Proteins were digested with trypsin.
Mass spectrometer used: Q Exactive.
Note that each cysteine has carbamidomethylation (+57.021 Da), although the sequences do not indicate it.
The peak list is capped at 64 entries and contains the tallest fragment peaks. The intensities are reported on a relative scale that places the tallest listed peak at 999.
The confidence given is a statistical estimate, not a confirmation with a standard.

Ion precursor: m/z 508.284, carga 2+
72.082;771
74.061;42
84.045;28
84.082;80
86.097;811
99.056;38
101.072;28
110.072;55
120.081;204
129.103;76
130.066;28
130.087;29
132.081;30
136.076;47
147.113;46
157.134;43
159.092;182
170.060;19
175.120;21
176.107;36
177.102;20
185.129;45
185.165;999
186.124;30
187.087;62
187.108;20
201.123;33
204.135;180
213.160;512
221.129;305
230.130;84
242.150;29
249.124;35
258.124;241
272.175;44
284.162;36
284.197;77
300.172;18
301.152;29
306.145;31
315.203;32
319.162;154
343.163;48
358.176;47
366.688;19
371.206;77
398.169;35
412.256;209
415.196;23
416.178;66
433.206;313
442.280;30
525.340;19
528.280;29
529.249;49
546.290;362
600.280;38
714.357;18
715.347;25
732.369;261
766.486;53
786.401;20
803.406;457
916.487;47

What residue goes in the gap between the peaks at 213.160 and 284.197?
Delta = 71.037; match: alanine (A) (residue mass 71.037).

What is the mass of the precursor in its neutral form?
1014.553 Da, the result of (m/z minus 1.00728) times 2.

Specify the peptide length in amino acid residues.
Peptide length = 9 residues.

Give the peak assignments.
147.11 -> y1+ +K; 204.14 -> y2+ +G; 319.16 -> y3+ +D; 433.21 -> y4+ +N; 546.29 -> y5+ +L; 732.37 -> y6+ +W; 366.69 -> y6++; 803.41 -> y7+ +A; 916.49 -> y8+ +L; 213.16 -> b2+ +VL; 284.20 -> b3+ +A; 129.10 -> y1-H2O+; 130.09 -> y1-NH3+; 186.12 -> y2-H2O+; 187.11 -> y2-NH3+; 301.15 -> y3-H2O+; 415.20 -> y4-H2O+; 416.18 -> y4-NH3+; 528.28 -> y5-H2O+; 714.36 -> y6-H2O+; 715.35 -> y6-NH3+; 358.18 -> y6-NH3++; 185.17 -> a2+; 157.13 -> internal LA-CO; 185.13 -> internal LA; 230.13 -> internal AW-CO; 258.12 -> internal AW; 272.18 -> internal WL-CO; 300.17 -> internal WL; 343.16 -> internal LND; 371.21 -> internal LAW; 72.08 -> immonium V; 84.08 -> immonium K-NH3; 86.10 -> immonium L/I; 159.09 -> immonium W

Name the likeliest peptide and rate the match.
VLAWLNDGK
Match probability: 99%
Other candidates: none
Looks chimeric with: TFGALLPPAK/2 at m/z 507.80, with 249.12 -> b2+; 306.15 -> b3+; 315.20 -> y3+; 412.26 -> y4+; 525.34 -> y5+; 766.49 -> y8+